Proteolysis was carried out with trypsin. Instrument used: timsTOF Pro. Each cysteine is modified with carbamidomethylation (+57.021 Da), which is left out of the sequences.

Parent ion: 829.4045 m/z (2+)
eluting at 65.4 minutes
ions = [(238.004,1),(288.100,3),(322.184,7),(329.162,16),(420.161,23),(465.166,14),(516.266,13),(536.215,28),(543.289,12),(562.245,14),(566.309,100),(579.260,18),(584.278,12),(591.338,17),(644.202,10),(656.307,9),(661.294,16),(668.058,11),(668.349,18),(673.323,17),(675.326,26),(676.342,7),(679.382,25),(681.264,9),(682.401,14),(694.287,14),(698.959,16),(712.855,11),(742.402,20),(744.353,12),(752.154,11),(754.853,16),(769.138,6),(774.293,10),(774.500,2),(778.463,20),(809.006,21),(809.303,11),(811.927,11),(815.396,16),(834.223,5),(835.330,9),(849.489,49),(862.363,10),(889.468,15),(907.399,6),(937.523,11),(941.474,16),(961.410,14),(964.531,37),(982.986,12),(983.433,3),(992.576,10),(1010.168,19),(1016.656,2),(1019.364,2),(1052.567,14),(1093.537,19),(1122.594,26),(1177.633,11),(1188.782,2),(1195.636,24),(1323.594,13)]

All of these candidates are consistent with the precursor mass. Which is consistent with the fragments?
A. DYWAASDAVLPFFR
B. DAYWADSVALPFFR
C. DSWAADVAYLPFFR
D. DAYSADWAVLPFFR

Answer: A
b and y ions that find a matching peak: 10 for A, 7 for B, 3 for C and 6 for D.

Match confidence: 99%
Assigned peaks:
y2	322.184
y4	566.309
y5	679.382
y6	778.463
y7	849.489
y8	964.531
y10	1122.594
b4	536.215
b6	694.287
b7	809.303
b9-18	961.410
int. WAA	329.162